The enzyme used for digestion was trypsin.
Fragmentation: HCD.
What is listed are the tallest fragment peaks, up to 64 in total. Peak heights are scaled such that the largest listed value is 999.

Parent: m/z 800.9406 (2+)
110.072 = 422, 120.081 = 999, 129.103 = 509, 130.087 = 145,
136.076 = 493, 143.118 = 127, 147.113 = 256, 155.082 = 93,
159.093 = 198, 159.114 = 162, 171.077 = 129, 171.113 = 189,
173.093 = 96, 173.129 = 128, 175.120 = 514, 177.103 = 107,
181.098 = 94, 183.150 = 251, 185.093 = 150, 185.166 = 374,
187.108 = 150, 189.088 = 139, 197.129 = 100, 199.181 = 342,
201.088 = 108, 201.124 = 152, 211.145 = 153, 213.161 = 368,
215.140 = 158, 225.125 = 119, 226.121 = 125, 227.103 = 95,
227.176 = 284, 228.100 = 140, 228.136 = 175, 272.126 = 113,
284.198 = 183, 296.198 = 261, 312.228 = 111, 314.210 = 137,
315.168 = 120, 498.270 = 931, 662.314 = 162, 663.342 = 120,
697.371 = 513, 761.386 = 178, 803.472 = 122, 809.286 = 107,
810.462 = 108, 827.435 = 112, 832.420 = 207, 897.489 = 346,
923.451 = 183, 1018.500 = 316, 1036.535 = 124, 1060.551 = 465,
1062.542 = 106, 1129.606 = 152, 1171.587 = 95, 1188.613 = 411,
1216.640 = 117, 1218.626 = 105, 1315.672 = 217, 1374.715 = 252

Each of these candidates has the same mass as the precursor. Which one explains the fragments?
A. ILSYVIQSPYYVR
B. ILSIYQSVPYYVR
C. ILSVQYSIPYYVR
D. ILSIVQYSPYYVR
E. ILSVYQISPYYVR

The peptide is ILSVQYSIPYYVR (C).

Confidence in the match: very strong
Matched peaks: y1 175.12, y5 697.37, imm. Y 136.08, y8 1060.55, y9 1188.61, y7 897.49, a2 199.18, b2 227.18, b3-H2O 296.20, y11 1374.72, b3 314.21, int. SVQ 315.17, y6 810.46, y9-NH3 1171.59